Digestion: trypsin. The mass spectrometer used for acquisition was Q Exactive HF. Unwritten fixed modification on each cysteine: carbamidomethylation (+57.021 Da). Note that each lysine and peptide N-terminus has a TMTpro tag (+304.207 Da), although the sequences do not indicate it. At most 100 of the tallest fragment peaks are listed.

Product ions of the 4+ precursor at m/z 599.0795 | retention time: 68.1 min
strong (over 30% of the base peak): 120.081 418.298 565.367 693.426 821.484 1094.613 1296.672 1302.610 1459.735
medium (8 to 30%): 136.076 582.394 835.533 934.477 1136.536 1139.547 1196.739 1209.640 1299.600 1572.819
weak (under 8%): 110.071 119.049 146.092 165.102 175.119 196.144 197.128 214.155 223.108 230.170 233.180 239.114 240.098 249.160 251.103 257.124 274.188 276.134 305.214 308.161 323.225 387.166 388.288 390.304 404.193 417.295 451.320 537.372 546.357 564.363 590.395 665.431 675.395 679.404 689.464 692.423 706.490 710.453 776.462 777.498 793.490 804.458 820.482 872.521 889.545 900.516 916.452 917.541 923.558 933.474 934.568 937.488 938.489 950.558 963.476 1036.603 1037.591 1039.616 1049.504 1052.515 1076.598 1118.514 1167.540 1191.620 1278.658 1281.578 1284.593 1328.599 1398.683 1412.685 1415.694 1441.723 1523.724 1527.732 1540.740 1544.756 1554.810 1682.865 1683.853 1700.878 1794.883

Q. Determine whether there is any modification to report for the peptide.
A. No modifications to list.

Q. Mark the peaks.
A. 1459.735: y10 | 418.298: b1 | 565.367: b2 | 1296.672: y9 | 693.426: b3 | 821.484: b4 | 1094.613: y7 | 120.081: immonium F | 136.076: immonium Y | 1572.819: y11 | 1209.640: y8 | 835.533: y4 | 390.304: a1 | 175.119: y1 | 1441.723: y10-H2O | 305.214: intact tag | 276.134: internal FQ | 934.568: b5 | 1683.853: y12-NH3 | 665.431: a3 | 793.490: a4 | 804.458: b4-NH3 | 537.372: a2 | 1700.878: y12 | 1278.658: y9-H2O | 590.395: y2-NH3 | 257.124: internal QQ | 223.108: internal YS-CO | 706.490: y3 | 950.558: y5 | 917.541: b5-NH3 | 1037.591: y6 | 1554.810: y11-H2O | 1191.620: y8-H2O | 1682.865: y12-H2O | 1076.598: y7-H2O | 251.103: internal YS | 404.193: internal FQQ | 689.464: y3-NH3

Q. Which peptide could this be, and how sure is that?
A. LFQQIYSDGSDEVKR - high

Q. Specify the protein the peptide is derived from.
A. Protein SGT1 homolog (Sugt1, B0BN85), residues 283 to 297.